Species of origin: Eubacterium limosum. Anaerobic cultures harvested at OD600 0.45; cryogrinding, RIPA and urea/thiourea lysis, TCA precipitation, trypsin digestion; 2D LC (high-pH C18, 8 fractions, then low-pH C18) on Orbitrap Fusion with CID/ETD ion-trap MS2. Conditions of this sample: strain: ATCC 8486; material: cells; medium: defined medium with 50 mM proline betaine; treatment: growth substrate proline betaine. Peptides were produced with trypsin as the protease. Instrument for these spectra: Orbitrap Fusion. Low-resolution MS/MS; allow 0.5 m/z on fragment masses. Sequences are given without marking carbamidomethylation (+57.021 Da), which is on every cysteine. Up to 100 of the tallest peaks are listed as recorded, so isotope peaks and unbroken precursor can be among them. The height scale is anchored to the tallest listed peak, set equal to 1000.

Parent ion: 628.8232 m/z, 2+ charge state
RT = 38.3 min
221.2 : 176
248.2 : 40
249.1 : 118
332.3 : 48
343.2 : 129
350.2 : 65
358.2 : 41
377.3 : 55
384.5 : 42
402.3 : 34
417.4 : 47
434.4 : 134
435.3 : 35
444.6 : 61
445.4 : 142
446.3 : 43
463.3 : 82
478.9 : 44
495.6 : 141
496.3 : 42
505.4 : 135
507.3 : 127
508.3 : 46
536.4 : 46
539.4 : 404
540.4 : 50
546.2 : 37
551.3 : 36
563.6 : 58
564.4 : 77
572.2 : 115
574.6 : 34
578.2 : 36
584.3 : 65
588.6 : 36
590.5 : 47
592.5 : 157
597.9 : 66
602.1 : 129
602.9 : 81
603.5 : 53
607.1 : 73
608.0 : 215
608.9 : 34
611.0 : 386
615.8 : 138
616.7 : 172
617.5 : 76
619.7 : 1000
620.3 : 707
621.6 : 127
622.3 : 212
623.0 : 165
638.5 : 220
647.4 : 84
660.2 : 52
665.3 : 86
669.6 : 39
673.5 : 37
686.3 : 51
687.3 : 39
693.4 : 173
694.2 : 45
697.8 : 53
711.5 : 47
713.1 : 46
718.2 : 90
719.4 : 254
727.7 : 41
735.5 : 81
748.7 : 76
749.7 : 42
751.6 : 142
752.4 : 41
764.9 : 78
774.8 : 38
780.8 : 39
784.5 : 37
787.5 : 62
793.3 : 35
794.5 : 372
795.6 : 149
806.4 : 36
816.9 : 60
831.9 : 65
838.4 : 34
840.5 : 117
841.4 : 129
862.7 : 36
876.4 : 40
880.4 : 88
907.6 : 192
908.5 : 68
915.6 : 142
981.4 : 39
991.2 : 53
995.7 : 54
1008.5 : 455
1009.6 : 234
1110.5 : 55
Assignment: TFTITTSAGETK
Conf.: 99%
Next best: none close
Modifications: none | Elemental formula: C54H89N13O21 | Precursor error: +1.8 ppm | Source protein: Proline betaine:corrinoid methyltransferase (mtpB, P0DX09) | Location: 73-84 | Taxon: Eubacterium limosum | Neutral mass: 1255.632 Da
Peak assignments:
a2: 221.2
y2: 248.2
b2: 249.1
b3-H2O: 332.3
b3: 350.2
y3: 377.3
y4: 434.4
b4-H2O or y9-H2O(2+): 445.4
b4: 463.3
y5: 505.4
a5: 536.4
b5: 564.4
y6: 592.5
prec-H2O(2+): 619.7
b6-H2O: 647.4
b6: 665.3
y7: 693.4
y8: 794.5
y8 isotope: 795.6
b9: 880.4
y9: 907.6
y9 isotope: 908.5
y10: 1008.5
b10: 1009.6
b11: 1110.5